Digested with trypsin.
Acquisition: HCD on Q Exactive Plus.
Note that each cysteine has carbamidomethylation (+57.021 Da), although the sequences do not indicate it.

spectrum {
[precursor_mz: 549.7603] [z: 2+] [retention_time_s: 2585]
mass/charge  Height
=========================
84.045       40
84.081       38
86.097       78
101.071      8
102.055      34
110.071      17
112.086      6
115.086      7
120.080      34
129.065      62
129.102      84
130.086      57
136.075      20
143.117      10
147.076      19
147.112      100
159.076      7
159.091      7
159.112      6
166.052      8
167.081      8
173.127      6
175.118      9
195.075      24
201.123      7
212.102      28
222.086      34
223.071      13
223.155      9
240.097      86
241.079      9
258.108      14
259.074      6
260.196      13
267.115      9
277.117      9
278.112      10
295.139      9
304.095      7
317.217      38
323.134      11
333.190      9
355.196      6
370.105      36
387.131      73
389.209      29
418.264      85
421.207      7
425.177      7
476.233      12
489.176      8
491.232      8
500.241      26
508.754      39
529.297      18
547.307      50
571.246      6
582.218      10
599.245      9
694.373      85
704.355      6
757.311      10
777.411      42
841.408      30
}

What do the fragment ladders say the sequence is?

At charge 2+, a precursor m/z of 549.7603 gives a neutral mass of 1097.506 Da.

y ions, from the C-terminus, starting at water plus a proton (19.018):
y1 147.112: +128.094 = K
y2 260.196: +113.084 = L/I
y3 317.217: +57.021 = G
y4 418.264: +101.047 = T
y5 547.307: +129.043 = E
y6 694.373: +147.066 = F
y7 841.408: +147.035 = M(+15.99)
Delta (MH+ - last y): 257.11 = a gap that may be A + W, or E + Q (this step gives no order)

Putting the steps together: [gap 257.11]M[Oxidation]FETGLK. This is not a full sequence. Any L could be I.

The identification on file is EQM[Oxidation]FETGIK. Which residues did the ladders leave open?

257.11: EQ, 257.101 by calculation
Total: 1097.506 Da calculated, 1097.506 Da from the precursor.

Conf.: confident
Labelled peaks: immonium E-H2O 84.045, immonium K-NH3 84.081, immonium L/I 86.097, immonium Q 101.071, a(1) 102.055, immonium F 120.080, y(1)-H2O 129.102, y(1)-NH3 130.086, y(1) 147.112, TG internal 159.076, y(4)-NH3++ 201.123, b(2)-H2O 240.097, b(2)-NH3 241.079, b(2) 258.108, y(2) 260.196, FE internal 277.117, y(3) 317.217, b(3)-H2O 387.131, y(7)-CH4SO++ 389.209, y(4) 418.264, y(7)++ 421.207, y(8)-H2O++ 476.233, y(5)-H2O 529.297, y(5) 547.307, y(6) 694.373, y(7)-CH4SO 777.411, y(7) 841.408